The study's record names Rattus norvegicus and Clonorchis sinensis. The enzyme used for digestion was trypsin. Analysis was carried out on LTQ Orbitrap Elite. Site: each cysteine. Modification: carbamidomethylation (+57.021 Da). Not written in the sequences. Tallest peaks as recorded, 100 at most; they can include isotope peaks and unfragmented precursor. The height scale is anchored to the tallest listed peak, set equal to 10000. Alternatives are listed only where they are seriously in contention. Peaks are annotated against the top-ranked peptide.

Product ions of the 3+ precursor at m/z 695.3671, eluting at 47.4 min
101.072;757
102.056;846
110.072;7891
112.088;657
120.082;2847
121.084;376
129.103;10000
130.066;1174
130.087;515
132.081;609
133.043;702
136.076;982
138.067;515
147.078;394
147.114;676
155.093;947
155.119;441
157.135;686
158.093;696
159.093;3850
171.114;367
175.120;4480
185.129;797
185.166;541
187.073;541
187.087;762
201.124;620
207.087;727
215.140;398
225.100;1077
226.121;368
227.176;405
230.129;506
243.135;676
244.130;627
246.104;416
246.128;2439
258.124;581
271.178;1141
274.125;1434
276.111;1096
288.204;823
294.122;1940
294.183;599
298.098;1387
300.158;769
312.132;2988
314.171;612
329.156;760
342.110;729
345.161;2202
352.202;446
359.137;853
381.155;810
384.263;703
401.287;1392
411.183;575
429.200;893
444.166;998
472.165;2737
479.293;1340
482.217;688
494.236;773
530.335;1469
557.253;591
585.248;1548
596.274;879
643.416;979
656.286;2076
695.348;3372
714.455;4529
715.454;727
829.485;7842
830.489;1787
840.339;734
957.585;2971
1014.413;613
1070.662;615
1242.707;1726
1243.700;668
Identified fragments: 175.120 y1 +R | 288.204 y2 +L | 401.287 y3 +L | 530.335 y4 +E | 643.416 y5 +L | 714.455 y6 +A | 829.485 y7 +D | 957.585 y8 +K | 479.293 y8^2 | 1070.662 y9 +I | 1242.707 y11 +GD | 312.132 b3 +SSH | 472.165 b4 +C | 585.248 b5 +L | 656.286 b6 +A | 1014.413 b9 +WGD | 158.093 y1-17 | 271.178 y2-17 | 384.263 y3-17 | 294.122 b3-18 | 147.078 a2 | 444.166 a4 | 557.253 a5 | 157.135 internal LA-28 | 185.129 internal LA | 187.073 internal DA | 207.087 internal SH-18 | 215.140 internal LE-28 | 225.100 internal SH | 227.176 internal LL | 230.129 internal AW-28 | 243.135 internal LE | 244.130 internal KD | 246.128 internal CL-28 | 258.124 internal AW | 274.125 internal CL | 298.098 internal HC | 300.158 internal DAL | 314.171 internal ALE | 345.161 internal CLA | 359.137 internal WGD | 411.183 internal HCL | 429.200 internal DALE | 482.217 internal HCLA | 102.056 immonium E | 110.072 immonium H | 112.088 immonium R-17 | 133.043 immonium C(cam) | 159.093 immonium W | 715.454 y6 iso1 | 830.489 y7 iso1 | 1243.700 y11 iso1
Assignment: SSHCLAWGDIKDALELLR
Chance of being right: 0.99
Formula: C91H146N26O28S
Precursor error: +13.1 ppm
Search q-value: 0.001
Protein's organism: Clonorchis sinensis